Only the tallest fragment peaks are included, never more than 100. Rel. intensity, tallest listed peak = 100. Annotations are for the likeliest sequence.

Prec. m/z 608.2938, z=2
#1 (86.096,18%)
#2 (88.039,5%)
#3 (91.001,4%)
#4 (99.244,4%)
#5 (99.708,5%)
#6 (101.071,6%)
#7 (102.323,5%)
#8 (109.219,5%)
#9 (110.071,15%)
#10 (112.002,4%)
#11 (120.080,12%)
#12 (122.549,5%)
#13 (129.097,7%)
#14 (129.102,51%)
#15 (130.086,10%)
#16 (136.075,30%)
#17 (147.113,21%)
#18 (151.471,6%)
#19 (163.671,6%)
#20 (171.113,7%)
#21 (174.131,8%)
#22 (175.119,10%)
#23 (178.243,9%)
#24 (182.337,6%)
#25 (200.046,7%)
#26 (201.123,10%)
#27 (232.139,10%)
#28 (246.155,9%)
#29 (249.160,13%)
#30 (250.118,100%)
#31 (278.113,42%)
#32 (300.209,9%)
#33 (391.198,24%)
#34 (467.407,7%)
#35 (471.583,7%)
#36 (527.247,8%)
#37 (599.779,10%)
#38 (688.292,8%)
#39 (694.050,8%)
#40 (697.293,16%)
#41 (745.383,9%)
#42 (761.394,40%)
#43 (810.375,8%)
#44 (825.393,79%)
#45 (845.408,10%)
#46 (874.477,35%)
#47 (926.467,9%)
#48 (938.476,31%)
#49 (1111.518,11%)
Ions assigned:
mz,ion
147.113,y1 +K
938.476,y7
278.113,b2 +NY
391.198,b3 +I
825.393,b6 +YDR
129.102,y1-H2O
130.086,y1-NH3
761.394,y6-CH4SO
874.477,y7-CH4SO
250.118,a2
599.779,p-NH3++
86.096,imm L/I
88.039,imm D
136.075,imm Y
Best hit: NYIYDRPM(ox)K
Reliability: 0.99
Alternatives: none in contention
PTMs: oxidation on M8
Chemical formula: C54H82N14O16S
Monoisotopic mass: 1214.5754 Da
Precursor mass error: -1.9 ppm
Matched intensity: 64%
Backbone bonds with an ion: 4 of 8
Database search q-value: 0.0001

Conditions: The sample was obtained from Prevotella intermedia ATCC 25611 = DSM 20706. Sample conditions: strain: ATCC 25611; medium: brain-heart infusion and tryptic soy broth with hemin, vitamin K and cysteine; time: 24 h growth. Digestion of the proteins employed trypsin. Acquisition instrument: Orbitrap Fusion Lumos.